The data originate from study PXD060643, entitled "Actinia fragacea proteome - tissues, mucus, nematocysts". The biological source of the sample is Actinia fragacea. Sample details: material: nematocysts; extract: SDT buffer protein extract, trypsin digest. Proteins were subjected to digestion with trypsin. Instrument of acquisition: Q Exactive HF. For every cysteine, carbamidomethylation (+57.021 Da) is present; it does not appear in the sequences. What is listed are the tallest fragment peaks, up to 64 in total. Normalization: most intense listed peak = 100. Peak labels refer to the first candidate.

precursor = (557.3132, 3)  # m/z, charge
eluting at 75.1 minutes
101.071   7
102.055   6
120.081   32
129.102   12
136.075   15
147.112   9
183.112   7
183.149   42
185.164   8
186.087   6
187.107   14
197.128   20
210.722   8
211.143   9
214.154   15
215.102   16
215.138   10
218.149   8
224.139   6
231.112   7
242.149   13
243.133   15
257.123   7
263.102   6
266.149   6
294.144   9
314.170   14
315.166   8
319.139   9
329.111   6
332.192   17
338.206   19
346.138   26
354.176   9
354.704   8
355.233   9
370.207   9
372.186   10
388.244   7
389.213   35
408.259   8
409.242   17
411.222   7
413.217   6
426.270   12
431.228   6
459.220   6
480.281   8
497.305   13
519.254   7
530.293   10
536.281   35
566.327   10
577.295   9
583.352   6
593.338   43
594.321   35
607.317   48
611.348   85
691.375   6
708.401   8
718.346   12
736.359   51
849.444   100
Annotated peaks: 147.112 [y1 +K], 218.149 [y2 +A], 332.192 [y3 +N], 389.213 [y4 +G], 536.281 [y5 +F], 607.317 [y6 +A], 736.359 [y7 +E], 849.444 [y8 +L], 530.293 [y10^2 +PI], 242.149 [b2 +QL], 355.233 [b3 +L], 426.270 [b4 +A], 497.305 [b5 +A], 611.348 [b6 +N], 708.401 [b7 +P], 129.102 [y1-H2O], 315.166 [y3-NH3], 372.186 [y4-NH3], 519.254 [y5-NH3], 718.346 [y7-H2O], 224.139 [b2-H2O], 338.206 [b3-NH3], 408.259 [b4-H2O], 409.242 [b4-NH3], 480.281 [b5-NH3], 593.338 [b6-H2O], 594.321 [b6-NH3], 691.375 [b7-NH3], 101.071 [a1], 214.154 [a2], 583.352 [a6], 183.149 [internal-PI-CO], 186.087 [internal-AN], 211.143 [internal-PI], 215.138 [internal-LE-CO], 243.133 [internal-LE], 257.123 [internal-AAN], 314.170 [internal-LEA], 319.139 [internal-FGN], 354.176 [internal-AANP], 370.207 [internal-LAAN], 102.055 [immonium E], 120.081 [immonium F]
Assignment: QLLAANPILEAFGNAK
Certainty: confident, 99%
From protein: Myosin-10-like (LOC116307794, A0A6P8J216)
Protein positions: 214-229
Precursor neutral mass: 1668.918 Da
Residues the ladder does not order: Q1-L2